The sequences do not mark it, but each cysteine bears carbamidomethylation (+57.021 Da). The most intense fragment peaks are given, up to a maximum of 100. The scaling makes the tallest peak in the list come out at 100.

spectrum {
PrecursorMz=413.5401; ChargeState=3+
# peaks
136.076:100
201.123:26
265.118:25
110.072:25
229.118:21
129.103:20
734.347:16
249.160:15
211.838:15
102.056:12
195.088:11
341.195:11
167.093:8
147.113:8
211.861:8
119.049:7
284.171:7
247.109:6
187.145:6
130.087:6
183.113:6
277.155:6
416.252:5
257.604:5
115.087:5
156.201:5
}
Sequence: VEYLTYEGHK - very high
Modifications: none
Elemental formula: C57H83N13O18
Share of listed intensity explained: 84%
Backbone bonds with an ion: 5 of 9
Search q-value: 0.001
Residues whose order the peaks leave open: V1-E2, Y3-L4, T5-E7
Peak labels: {"147.11": "y1", "284.17": "y2", "341.20": "y3", "734.35": "y6", "229.12": "b2", "129.10": "y1-H2O", "130.09": "y1-NH3", "201.12": "a2", "167.09": "internal GH-CO", "195.09": "internal GH", "247.11": "internal TY-H2O", "249.16": "internal YL-CO", "265.12": "internal TY", "277.16": "internal YL", "102.06": "E immonium", "110.07": "H immonium", "136.08": "Y immonium"}

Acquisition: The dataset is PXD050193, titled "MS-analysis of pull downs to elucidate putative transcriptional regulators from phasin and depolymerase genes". The material is from Cupriavidus necator H16. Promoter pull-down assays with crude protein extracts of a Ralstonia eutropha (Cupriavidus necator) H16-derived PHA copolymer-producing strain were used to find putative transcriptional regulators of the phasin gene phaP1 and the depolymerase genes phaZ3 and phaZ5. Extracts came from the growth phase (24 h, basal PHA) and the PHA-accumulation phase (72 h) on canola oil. Digestion was done with trypsin. The instrument used was Q Exactive HF. Processing: isotope clusters collapsed and converted to charge 1; other peaks left as measured.